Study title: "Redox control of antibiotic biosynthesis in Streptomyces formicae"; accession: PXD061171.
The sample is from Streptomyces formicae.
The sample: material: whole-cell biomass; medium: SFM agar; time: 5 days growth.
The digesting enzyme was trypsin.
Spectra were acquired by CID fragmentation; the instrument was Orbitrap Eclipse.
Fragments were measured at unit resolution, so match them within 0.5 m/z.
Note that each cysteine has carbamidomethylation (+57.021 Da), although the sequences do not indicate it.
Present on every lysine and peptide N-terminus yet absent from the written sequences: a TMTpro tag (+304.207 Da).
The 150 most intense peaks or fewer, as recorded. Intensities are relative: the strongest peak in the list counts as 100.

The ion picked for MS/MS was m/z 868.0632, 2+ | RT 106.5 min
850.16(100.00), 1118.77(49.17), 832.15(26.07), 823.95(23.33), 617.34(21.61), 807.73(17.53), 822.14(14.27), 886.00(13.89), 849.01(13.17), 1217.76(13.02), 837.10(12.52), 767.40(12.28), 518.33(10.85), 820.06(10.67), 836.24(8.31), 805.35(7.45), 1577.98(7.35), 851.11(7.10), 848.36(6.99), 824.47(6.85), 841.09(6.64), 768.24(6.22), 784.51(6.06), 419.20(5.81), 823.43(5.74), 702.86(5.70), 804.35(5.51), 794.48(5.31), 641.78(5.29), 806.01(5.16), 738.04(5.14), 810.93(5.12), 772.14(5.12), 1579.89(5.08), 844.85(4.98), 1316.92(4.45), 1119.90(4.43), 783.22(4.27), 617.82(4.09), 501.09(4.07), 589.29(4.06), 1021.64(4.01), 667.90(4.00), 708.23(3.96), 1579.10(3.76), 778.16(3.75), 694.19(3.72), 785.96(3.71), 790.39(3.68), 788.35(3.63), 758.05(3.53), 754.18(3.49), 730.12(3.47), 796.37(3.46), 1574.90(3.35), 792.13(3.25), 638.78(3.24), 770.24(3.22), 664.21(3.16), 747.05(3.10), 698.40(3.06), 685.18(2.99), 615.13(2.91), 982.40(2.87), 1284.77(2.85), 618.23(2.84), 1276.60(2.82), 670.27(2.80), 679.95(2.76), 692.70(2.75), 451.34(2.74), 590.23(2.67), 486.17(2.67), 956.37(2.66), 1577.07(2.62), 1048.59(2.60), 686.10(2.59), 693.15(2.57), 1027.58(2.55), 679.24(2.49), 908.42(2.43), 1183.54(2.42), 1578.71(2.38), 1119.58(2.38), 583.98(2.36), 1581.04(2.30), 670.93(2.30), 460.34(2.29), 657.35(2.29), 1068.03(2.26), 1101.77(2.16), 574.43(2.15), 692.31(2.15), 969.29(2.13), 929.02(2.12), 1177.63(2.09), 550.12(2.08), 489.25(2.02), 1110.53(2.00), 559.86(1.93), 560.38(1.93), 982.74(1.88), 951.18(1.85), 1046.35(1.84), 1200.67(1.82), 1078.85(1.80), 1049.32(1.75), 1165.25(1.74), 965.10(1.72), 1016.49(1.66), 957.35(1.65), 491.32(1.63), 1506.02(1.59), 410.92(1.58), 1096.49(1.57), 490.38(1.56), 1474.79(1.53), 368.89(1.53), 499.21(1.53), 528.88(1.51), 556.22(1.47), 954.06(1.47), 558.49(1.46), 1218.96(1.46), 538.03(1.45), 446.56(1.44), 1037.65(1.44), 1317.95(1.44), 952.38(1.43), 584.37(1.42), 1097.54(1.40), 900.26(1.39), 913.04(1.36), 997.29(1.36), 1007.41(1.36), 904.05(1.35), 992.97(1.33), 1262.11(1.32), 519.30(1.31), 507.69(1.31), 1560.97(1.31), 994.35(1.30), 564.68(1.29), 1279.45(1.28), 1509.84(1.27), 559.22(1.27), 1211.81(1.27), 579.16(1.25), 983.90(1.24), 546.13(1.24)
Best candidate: NVVPPLLSPLLLR - fairly confident
Elemental formula: C76[13C]7H144N18[15N]2O19 | Calculated mass: 1734.1092 Da | Mass error: +1.5 ppm | Matched intensity: 16% | Bond coverage: 5 of 12 | From protein: Putative cytochrome P450 (KY5_7806c, A0A291QMV7) | Residues: 228-240 | Organism: Streptomyces formicae | Measured neutral mass: 1734.112 Da | Residues the ladder does not order: P5-L7, S8-R13
Identified fragments: y6 (698.40) | y9 (1021.64) | y10 (1118.77) | y11 (1217.76) | b1 (419.20) | b2 (518.33) | b3 (617.34) | a3 (589.29) | b2 isotope (519.30) | y10 isotope (1119.58)